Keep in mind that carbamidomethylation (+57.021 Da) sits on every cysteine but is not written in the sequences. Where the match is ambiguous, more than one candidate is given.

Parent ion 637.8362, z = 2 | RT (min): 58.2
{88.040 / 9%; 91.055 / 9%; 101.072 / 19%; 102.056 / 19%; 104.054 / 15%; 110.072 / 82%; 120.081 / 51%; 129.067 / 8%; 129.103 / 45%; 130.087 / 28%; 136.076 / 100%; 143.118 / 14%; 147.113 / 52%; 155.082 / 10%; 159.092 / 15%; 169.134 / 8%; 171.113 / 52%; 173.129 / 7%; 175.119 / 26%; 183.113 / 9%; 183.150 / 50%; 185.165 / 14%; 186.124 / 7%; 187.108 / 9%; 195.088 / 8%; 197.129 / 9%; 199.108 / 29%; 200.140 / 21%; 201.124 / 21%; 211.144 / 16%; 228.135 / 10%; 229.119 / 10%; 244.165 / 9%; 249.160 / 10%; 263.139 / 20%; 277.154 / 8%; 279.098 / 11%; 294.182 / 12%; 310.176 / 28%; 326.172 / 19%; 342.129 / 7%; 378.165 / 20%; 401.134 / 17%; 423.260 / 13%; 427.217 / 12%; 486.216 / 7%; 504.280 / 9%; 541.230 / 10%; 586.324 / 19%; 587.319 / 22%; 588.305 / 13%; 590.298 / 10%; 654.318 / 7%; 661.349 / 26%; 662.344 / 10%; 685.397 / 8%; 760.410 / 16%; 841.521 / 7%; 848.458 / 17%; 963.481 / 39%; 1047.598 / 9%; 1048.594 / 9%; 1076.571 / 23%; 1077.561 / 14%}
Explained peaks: y1 147.113, y2 310.176, y3 423.260, y4 586.324, y5 685.397, y6 848.458, y7 963.481, y8 1076.571, y9++ 587.319, b2 199.108, b4 427.217, y1-H2O 129.103, y1-NH3 130.087, b3-H2O 294.182, a2 171.113, internal PLD 326.172, internal DYV 378.165, internal DYVY 541.230, internal PLDYV 588.305, immonium D 88.040, immonium Y 136.076
Proposed peptide: TPLDYVYLYK
Reliability: near certain, 99%
Alternative assignments: -
Modifications: none | Chemical formula: C63H91N11O17 | Calculated mass: 1273.6594 Da | Intensity explained: 46% | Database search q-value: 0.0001

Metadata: Apparently 1 µg total protein injected on a Q Exactive with a 12 cm column at room temperature; acetic acid may have been used in extraction. The proteins underwent trypsin digestion. Fragmentation method: HCD.